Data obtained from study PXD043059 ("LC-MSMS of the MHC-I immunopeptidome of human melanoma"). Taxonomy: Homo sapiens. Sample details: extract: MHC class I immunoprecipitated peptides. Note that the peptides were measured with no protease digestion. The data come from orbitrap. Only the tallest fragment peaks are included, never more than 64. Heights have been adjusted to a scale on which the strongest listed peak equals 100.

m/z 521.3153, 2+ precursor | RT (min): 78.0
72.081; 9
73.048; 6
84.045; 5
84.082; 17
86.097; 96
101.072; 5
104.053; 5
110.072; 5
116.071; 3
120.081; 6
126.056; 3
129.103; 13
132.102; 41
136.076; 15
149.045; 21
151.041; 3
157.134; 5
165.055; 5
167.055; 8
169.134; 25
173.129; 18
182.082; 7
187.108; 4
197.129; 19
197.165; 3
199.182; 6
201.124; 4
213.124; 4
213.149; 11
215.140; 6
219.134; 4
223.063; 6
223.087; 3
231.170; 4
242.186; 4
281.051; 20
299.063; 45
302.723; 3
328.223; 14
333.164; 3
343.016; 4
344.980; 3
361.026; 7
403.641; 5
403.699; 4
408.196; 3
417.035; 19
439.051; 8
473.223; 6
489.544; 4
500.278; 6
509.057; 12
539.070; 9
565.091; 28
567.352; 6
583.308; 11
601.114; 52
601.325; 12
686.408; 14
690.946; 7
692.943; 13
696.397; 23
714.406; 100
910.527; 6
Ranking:
1. KLEETLPVI [99%]
PTMs: none; Theoretical neutral mass: 1040.6118 Da; Error: +4.1 ppm; Share of listed intensity explained: 43%; Bonds covered: 6 of 8; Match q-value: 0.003; Measured neutral mass: 1040.616 Da; Residues the ladder does not order: K1-L2
Peak assignments:
immonium V	72.08
immonium E-H2O	84.05
immonium K-NH3	84.08
immonium L/I	86.10
y1	132.10
y2	231.17
b2	242.19
y3	328.22
int LEET	473.22
b4	500.28
b5-H2O	583.31
b5	601.33
a6	686.41
b6-H2O	696.40
b6	714.41
b8	910.53